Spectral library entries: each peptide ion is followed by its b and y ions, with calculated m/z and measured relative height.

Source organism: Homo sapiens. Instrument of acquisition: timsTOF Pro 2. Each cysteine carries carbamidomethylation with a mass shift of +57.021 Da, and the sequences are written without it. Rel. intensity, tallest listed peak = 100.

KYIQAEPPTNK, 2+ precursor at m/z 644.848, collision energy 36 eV
261.156 (52) [y2]
362.203 (70) [y3]
405.250 (44) [b3]
459.256 (44) [y4]
533.308 (33) [b4]
556.309 (100) [y5]
604.345 (61) [b5]
685.352 (6) [y6]
733.388 (51) [b6]
756.389 (68) [y7]
830.441 (40) [b7]
884.447 (13) [y8]
997.531 (58) [y9]
1028.541 (23) [b9]
1160.595 (30) [y10]

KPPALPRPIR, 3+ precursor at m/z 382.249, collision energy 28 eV
319.708 (41) [y5++]
376.250 (54) [y6++]
385.256 (53) [y3]
411.769 (61) [y7++]
460.295 (56) [y8++]
508.822 (100) [y9++]
541.357 (18) [y4]
638.410 (6) [y5]
751.494 (26) [y6]
822.531 (30) [y7]
919.584 (43) [y8]

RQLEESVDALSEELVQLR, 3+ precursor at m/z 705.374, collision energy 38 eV
288.203 (44) [y2]
379.232 (88) [y6++]
398.251 (54) [b3]
416.262 (72) [y3]
479.235 (87) [b8++]
514.754 (88) [b9++]
515.330 (82) [y4]
527.294 (49) [b4]
571.296 (82) [b10++]
614.812 (53) [b11++]
628.414 (63) [y5]
656.336 (54) [b5]
743.368 (68) [b6]
743.855 (57) [b13++]
757.457 (78) [y6]
842.437 (39) [b7]
886.499 (50) [y7]
957.464 (44) [b8]
973.531 (100) [y8]
1028.501 (57) [b9]
1086.615 (46) [y9]
1141.585 (28) [b10]
1157.652 (99) [y10]
1228.617 (44) [b11]
1272.679 (21) [y11]
1486.702 (46) [b13]

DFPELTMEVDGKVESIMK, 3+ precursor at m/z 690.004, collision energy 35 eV
278.153 (45) [y2]
478.269 (50) [y4]
607.312 (81) [y5]
617.821 (79) [y11++]
683.341 (82) [y12++]
706.380 (34) [y6]
790.407 (49) [y14++]
854.928 (84) [y15++]
891.497 (85) [y8]
903.455 (100) [y16++]
976.989 (23) [y17++]
1006.524 (50) [y9]
1105.592 (63) [y10]
1234.635 (61) [y11]
1466.723 (51) [y13]
1579.807 (21) [y14]

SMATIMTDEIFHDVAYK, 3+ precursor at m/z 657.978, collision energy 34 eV
219.080 (39) [b2]
290.117 (38) [b3]
310.176 (48) [y2]
366.687 (55) [y6++]
381.213 (28) [y3]
391.165 (38) [b4]
561.285 (41) [y9++]
595.309 (33) [y5]
618.798 (100) [y10++]
669.322 (55) [y11++]
732.367 (23) [y6]
734.842 (61) [y12++]
736.337 (41) [b7]
791.385 (49) [y13++]
841.908 (56) [y14++]
877.427 (37) [y15++]
879.436 (56) [y7]
942.947 (35) [y16++]
980.406 (5) [b9]
992.520 (61) [y8]
1121.563 (27) [y9]
1236.589 (10) [y10]
1337.637 (41) [y11]
1468.678 (31) [y12]

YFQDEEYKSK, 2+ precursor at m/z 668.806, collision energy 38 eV
234.145 (55) [y2]
311.139 (60) [b2]
362.240 (54) [y3]
439.198 (62) [b3]
525.303 (71) [y4]
554.225 (55) [b4]
654.346 (33) [y5]
683.267 (41) [b5]
783.388 (51) [y6]
812.310 (38) [b6]
898.415 (100) [y7]
1026.474 (50) [y8]
1173.542 (41) [y9]
1190.500 (13) [b9]

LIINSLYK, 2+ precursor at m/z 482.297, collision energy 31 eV
310.176 (52) [y2]
423.260 (39) [y3]
510.292 (28) [y4]
541.334 (28) [b5]
624.335 (29) [y5]
737.419 (100) [y6]
850.503 (32) [y7]

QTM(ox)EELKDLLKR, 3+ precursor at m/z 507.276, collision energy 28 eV
303.214 (23) [y2]
322.708 (28) [y5++]
416.298 (53) [y3]
443.298 (100) [y7++]
507.819 (58) [y8++]
529.382 (26) [y4]
572.340 (68) [y9++]
644.409 (40) [y5]
645.858 (50) [y10++]
696.382 (44) [y11++]
748.318 (12) [b6]
885.588 (20) [y7]
1104.524 (39) [b9]

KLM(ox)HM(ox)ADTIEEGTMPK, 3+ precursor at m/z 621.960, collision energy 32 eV
375.206 (53) [y3]
430.194 (70) [b7++]
476.254 (60) [y4]
480.717 (82) [b8++]
503.250 (100) [y9++]
526.281 (41) [b4]
533.275 (84) [y5]
537.260 (82) [b9++]
601.781 (90) [b10++]
662.318 (54) [y6]
744.353 (46) [b6]
745.337 (54) [b13++]
791.360 (71) [y7]
810.857 (91) [b14++]
811.847 (79) [y14++]
904.444 (49) [y8]
960.428 (51) [b8]
1005.492 (81) [y9]
1073.512 (18) [b9]
1120.519 (39) [y10]
1191.556 (54) [y11]

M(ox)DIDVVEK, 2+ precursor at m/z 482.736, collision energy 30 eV
276.155 (55) [y2]
375.224 (75) [y3]
474.292 (53) [y4]
491.181 (79) [b4]
589.319 (53) [y5]
590.249 (32) [b5]
702.403 (54) [y6]
817.430 (75) [y7]
818.360 (100) [b7]

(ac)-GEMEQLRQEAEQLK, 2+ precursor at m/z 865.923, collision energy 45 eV
360.122 (19) [b3]
388.255 (50) [y3]
489.165 (48) [b4]
517.298 (46) [y4]
588.335 (30) [y5]
617.224 (29) [b5]
717.378 (47) [y6]
730.308 (39) [b6]
886.409 (51) [b7]
1001.537 (43) [y8]
1014.467 (100) [b8]
1114.621 (69) [y9]
1143.510 (52) [b9]
1214.547 (40) [b10]
1343.590 (45) [b11]
1471.648 (37) [b12]